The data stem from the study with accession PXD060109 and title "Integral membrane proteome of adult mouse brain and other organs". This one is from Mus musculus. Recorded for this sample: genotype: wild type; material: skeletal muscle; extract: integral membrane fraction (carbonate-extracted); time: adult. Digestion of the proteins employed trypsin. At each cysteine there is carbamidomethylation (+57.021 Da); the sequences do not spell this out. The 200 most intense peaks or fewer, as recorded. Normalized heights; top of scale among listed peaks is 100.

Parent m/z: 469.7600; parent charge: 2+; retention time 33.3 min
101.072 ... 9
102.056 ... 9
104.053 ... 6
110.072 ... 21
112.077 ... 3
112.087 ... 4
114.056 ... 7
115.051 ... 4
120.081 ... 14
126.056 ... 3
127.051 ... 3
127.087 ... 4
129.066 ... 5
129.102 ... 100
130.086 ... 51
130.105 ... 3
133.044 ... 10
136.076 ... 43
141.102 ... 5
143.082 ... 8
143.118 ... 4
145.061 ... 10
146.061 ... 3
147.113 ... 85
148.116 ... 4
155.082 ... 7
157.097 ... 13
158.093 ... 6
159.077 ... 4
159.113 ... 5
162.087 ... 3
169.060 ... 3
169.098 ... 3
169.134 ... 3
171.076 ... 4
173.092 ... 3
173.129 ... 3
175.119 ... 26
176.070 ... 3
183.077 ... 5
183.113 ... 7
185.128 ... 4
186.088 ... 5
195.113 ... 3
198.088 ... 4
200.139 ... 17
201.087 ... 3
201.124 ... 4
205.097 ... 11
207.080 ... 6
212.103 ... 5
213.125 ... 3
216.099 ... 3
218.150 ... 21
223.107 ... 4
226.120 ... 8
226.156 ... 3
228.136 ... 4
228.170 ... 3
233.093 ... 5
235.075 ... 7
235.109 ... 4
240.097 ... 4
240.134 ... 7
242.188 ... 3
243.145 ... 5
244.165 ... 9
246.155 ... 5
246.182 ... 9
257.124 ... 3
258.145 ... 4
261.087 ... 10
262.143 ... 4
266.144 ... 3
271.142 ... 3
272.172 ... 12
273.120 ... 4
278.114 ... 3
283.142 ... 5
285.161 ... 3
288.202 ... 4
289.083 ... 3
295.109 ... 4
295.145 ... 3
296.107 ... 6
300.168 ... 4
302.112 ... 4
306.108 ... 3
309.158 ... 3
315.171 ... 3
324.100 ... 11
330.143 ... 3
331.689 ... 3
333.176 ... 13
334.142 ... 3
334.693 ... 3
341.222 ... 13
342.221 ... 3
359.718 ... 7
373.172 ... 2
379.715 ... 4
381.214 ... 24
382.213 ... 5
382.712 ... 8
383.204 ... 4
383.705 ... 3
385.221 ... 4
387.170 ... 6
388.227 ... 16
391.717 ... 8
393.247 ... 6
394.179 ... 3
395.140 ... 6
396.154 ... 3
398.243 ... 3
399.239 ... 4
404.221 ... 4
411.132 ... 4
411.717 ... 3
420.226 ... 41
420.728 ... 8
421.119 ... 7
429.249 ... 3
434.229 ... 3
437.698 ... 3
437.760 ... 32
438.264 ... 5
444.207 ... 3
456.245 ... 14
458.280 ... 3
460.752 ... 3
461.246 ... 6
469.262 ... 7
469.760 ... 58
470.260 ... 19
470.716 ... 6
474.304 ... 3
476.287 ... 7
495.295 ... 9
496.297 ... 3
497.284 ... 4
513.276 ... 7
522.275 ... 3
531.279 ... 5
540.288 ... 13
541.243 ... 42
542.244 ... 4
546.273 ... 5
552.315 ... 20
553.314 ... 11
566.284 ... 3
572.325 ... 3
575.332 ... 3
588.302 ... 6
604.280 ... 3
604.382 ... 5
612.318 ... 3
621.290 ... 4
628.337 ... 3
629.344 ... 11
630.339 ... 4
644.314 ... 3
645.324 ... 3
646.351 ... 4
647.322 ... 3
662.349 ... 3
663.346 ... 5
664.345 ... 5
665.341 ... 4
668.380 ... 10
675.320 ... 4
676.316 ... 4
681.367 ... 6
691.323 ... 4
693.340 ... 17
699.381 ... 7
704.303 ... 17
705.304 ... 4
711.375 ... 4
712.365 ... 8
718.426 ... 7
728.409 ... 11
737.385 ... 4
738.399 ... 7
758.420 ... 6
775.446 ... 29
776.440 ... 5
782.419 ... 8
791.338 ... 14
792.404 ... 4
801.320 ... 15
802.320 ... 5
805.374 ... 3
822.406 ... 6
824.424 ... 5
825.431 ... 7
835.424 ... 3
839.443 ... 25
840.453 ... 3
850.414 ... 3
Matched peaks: 147.113 y1 +K, 246.182 y2 +V, 393.247 y3 +F, 540.288 y4 +M[Oxidation], 668.380 y5 +K, 334.693 y5++, 782.419 y6 +N, 391.717 y6++, 839.443 y7 +G, 420.226 y7++, 157.097 b2 +VG, 271.142 b3 +N, 399.239 b4 +K, 546.273 b5 +M[Oxidation], 693.340 b6 +F, 792.404 b7 +V, 130.086 y1-NH3, 228.170 y2-H2O, 476.287 y4-CH4SO, 522.275 y4-H2O, 604.382 y5-CH4SO, 718.426 y6-CH4SO, 359.718 y6-CH4SO++, 383.204 y6-NH3++, 775.446 y7-CH4SO, 822.406 y7-NH3, 388.227 y7-CH4SO++, 411.717 y7-NH3++, 382.213 b4-NH3, 629.344 b6-CH4SO, 675.320 b6-H2O, 676.316 b6-NH3, 728.409 b7-CH4SO, 129.102 a2, 243.145 a3, 665.341 a6, 437.760 p-CH4SO++, 460.752 p-H2O++, 461.246 p-NH3++, 469.760 p++, 300.168 int GNK, 394.179 int M[Oxidation]FV, 104.053 imm. M, 120.081 imm. F, 130.105 a2 M+1, 148.116 y1 M+1, 383.705 y6-NH3++ M+1, 420.728 y7++ M+1, 438.264 p-CH4SO++ M+1, 470.260 p++ M+1, 840.453 y7 M+1
Ranking:
- VGNKM[Oxidation]FVK (prob. 0.99)
Chemical formula: C42H71N11O11S
Calculated mass: 937.5055 Da
Precursor mass error: -0.1 ppm
Explained intensity: 43%
Backbone bonds with an ion: 7 of 7
From protein: Sarcoplasmic/endoplasmic reticulum calcium ATPase 1 (Atp2a1, Q8R429)
Position in protein: 508-515
Species: Mus musculus
Order not fixed by the main ion series: none